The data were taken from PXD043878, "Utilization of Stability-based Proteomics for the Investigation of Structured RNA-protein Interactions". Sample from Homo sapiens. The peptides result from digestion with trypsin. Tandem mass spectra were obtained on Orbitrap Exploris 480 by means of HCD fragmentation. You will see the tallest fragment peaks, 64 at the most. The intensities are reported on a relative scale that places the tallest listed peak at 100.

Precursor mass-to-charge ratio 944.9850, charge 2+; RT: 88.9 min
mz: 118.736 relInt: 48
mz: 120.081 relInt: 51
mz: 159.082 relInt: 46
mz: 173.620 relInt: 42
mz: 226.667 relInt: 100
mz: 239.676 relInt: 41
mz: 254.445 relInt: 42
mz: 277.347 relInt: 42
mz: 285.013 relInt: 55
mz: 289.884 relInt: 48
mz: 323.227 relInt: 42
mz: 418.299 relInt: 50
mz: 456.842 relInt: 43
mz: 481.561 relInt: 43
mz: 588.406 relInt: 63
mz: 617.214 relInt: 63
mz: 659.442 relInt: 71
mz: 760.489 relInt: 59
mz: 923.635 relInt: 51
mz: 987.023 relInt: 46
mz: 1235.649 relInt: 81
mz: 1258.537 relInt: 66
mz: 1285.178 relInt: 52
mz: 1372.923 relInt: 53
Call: (tmtpro)-IIGATDSSGELMFLM
Assignment confidence: 80%
Neutral mass: 1887.955 Da
Ions assigned:
418.30: b1
588.41: b3
659.44: b4
760.49: b5
1235.65: b10
120.08: imm. F